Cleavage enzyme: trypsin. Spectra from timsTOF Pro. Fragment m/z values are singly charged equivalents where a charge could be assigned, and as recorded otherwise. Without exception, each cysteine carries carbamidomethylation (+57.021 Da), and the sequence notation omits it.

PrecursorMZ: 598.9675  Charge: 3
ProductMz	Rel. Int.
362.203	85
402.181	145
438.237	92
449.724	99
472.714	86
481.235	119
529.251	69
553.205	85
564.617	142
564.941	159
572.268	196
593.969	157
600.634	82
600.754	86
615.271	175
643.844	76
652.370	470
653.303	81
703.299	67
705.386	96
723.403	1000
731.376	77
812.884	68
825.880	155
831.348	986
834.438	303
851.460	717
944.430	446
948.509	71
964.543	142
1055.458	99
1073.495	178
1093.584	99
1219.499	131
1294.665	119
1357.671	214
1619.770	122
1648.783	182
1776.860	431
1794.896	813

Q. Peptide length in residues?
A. A total of 14 residues.

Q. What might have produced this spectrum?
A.
#1 DKEQNSELQAK(+86.04)YQK (90%)

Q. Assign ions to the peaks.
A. 362.203 = y5++, 438.237 = y3, 472.714 = b8++, 572.268 = b10++, 615.271 = b5, 652.370 = y4, 723.403 = y5, 831.348 = b7, 834.438 = y6-NH3, 851.460 = y6, 944.430 = b8, 964.543 = y7, 1055.458 = b9-NH3, 1093.584 = y8, 1294.665 = y10, 1357.671 = b11, 1648.783 = b13, 1794.896 = prec

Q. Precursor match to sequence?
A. Expected m/z 598.9671; deviation +0.6 ppm.

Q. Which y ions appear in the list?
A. y3, y4, y5, y6, y7, y8 and y10.